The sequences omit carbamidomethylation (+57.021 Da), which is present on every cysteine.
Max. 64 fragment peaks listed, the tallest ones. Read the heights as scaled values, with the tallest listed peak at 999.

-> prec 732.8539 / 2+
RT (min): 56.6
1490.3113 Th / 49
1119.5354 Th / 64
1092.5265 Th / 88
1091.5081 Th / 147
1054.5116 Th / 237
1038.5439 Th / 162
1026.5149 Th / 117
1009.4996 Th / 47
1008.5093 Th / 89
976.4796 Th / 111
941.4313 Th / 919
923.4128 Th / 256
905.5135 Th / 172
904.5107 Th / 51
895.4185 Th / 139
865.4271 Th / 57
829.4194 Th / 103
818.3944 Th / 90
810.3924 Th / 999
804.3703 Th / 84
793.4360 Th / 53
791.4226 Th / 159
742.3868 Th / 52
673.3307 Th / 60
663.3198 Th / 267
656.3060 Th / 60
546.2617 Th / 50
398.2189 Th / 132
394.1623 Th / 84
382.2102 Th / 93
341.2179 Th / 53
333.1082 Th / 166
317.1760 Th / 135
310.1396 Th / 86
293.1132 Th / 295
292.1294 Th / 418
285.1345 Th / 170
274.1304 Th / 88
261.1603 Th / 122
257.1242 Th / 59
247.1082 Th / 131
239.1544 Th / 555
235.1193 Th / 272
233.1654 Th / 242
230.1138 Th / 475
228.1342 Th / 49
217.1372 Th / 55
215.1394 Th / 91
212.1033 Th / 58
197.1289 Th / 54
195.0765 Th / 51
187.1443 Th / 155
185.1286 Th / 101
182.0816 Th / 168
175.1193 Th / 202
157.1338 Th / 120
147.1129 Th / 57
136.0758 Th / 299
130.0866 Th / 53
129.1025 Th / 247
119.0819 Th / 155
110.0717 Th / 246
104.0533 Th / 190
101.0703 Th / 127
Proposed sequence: HPGLNSGFMITQY
Probability correct: 99%
Chemical formula: C66H97N17O19S; Monoisotopic mass: 1463.6867 Da; Mass error: +4.4 ppm; Intensity explained: 56%; Cleavages seen: 7 of 12; Source protein: Histidine ammonia-lyase (hutH, A0AAE6M7T2); Protein positions: 371-383; Precursor neutral mass: 1463.693 Da; Termini: one end was not made by the enzyme; Order not shown by the fragments: H1-P2, G3-G7
Fragment assignments: 101.0703 = imm Q, 104.0533 = imm M, 110.0717 = imm H, 136.0758 = imm Y, 182.0816 = y1, 187.1443 = int IT-CO, 197.1289 = int IT-H2O, 212.1033 = int TQ-H2O, 215.1394 = int IT, 228.1342 = int LN, 230.1138 = int TQ, 235.1193 = b2, 274.1304 = b3-H2O, 292.1294 = y2-H2O, 293.1132 = y2-NH3, 310.1396 = y2, 382.2102 = int PGLN, 394.1623 = y3-NH3, 663.3198 = b7, 810.3924 = b8, 923.4128 = b9-H2O, 941.4313 = b9, 1026.5149 = a10, 1054.5116 = b10

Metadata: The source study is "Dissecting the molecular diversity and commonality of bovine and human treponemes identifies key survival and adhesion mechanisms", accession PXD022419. Recorded for this sample: organism: Treponema phagedenis; material: cell pellet. Enzyme: trypsin. The experiment used Q Exactive as its mass spectrometer.